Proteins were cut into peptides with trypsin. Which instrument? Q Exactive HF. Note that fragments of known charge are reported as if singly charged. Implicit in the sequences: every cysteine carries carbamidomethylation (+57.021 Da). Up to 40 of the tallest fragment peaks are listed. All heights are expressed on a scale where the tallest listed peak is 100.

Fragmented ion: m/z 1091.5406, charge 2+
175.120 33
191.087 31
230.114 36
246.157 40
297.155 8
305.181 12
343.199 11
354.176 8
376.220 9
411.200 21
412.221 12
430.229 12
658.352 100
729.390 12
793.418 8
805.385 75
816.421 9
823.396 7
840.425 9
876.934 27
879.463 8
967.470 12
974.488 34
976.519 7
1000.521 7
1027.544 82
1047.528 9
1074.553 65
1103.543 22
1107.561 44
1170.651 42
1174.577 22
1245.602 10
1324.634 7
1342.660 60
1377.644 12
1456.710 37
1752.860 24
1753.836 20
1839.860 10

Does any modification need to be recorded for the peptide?
No modifications to list.

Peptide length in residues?
24 residues long.

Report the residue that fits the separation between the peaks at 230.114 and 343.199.
It works out to 113.085, which fits leucine or isoleucine (L/I) (residue mass 113.084).

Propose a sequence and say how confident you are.
TQLSPAQNPAAEGTSAPGGAATGK
How sure: near certain

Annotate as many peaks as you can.
305.181 -> y3 +TGK | 376.220 -> y4 +A | 658.352 -> y8 | 729.390 -> y9 +A | 816.421 -> y10 +S | 974.488 -> y12 +GT | 1103.543 -> y13 +E | 1174.577 -> y14 +A | 1245.602 -> y15 +A | 1342.660 -> y16 +P | 1456.710 -> y17 +N | 1752.860 -> y20 +PAQ | 876.934 -> y20^2+ | 1839.860 -> y21 +S | 230.114 -> b2 +TQ | 343.199 -> b3 +L | 430.229 -> b4 +S | 840.425 -> b8 | 1324.634 -> y16-H2O | 412.221 -> b4-H2O | 823.396 -> b8-NH3 | 297.155 -> PAQ internal | 354.176 -> NPAA internal | 411.200 -> PAQN internal

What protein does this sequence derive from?
3-methyl-2-oxobutanoate hydroxymethyltransferase (panB, A0ABY3Z8F5), residues 2 to 25.

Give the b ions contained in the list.
b2, b3, b4 and b8.